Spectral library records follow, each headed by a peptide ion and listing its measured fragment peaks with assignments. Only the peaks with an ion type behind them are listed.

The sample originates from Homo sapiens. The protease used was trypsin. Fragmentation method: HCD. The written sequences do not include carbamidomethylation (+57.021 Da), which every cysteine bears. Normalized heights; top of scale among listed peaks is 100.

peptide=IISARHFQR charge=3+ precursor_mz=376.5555
110.072[1.2%] = immonium H
175.120[7.8%] = y1
199.182[22.9%] = a2
303.178[2.1%] = y2
363.696[1.6%] = y5-NH3++
442.730[14.4%] = y7-NH3++
450.248[1.7%] = y3
451.244[100.0%] = y7++
498.780[5.1%] = y8-H2O++
499.278[7.2%] = y8-NH3++
507.787[56.6%] = y8++
587.307[7.4%] = y4
ID confidence: firm

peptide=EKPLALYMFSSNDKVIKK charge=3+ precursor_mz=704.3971
120.082[7.4%] = immonium F
129.103[100.0%] = y1-H2O
130.087[6.0%] = y1-NH3
136.077[7.0%] = immonium Y
147.114[11.0%] = y1
183.151[16.7%] = PL-CO internal
211.146[13.5%] = PL internal
240.136[70.8%] = b2-H2O
242.189[2.8%] = IK internal
257.200[2.7%] = y2-H2O
258.147[4.0%] = b2
275.210[12.6%] = y2
282.183[29.5%] = PLA internal
348.196[3.8%] = ALY internal
388.295[5.7%] = y3
395.268[12.4%] = PLAL internal
487.365[3.1%] = y4
509.804[4.1%] = y9++
521.315[3.0%] = b5-H2O
558.334[9.1%] = PLALY internal
583.336[4.9%] = y10++
615.464[6.1%] = y5
618.682[14.6%] = y16+++
634.396[4.5%] = b6-H2O
648.857[4.8%] = y11++
661.385[3.1%] = y17+++
689.372[6.6%] = PLALYM internal
698.394[7.4%] = prec-H2O+++
730.394[10.5%] = y12++
786.930[12.9%] = y13++
797.462[5.4%] = b7-H2O
813.452[3.2%] = y14-H2O++
822.451[24.4%] = y14++
878.995[7.3%] = y15++
918.516[5.2%] = y16-H2O++
919.014[8.3%] = y16-NH3++
927.521[72.0%] = y16++
931.567[8.0%] = y8
1018.598[17.5%] = y9
1165.666[18.4%] = y10
1296.703[12.3%] = y11
1459.774[9.7%] = y12
1572.863[2.5%] = y13
ID confidence: firm